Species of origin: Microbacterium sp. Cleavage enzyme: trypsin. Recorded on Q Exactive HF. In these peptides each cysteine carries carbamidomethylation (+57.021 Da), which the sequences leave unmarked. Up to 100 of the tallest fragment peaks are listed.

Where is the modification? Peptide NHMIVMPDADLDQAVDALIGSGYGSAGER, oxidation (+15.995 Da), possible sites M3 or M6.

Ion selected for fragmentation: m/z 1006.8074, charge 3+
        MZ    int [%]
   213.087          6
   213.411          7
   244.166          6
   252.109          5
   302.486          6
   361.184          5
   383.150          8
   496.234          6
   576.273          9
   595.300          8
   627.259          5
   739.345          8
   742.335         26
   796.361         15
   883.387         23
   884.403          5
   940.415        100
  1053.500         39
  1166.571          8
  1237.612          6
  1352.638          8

Putting the modification on M6 matches b3 at 383.150, b4 at 496.234 and b5 at 595.300; putting it on M3 does not. site: M6 | peptide: NHMIVM[Oxidation]PDADLDQAVDALIGSGYGSAGER.

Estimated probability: 99%
Labelled peaks: 361.184 (y3), 576.273 (y6), 739.345 (y7), 796.361 (y8), 883.387 (y9), 940.415 (y10), 1053.500 (y11), 1166.571 (y12), 1237.612 (y13), 1352.638 (y14), 252.109 (b2), 383.150 (b3), 496.234 (b4), 595.300 (b5), 742.335 (b6), 213.087 (PD internal), 627.259 (PDADLD internal)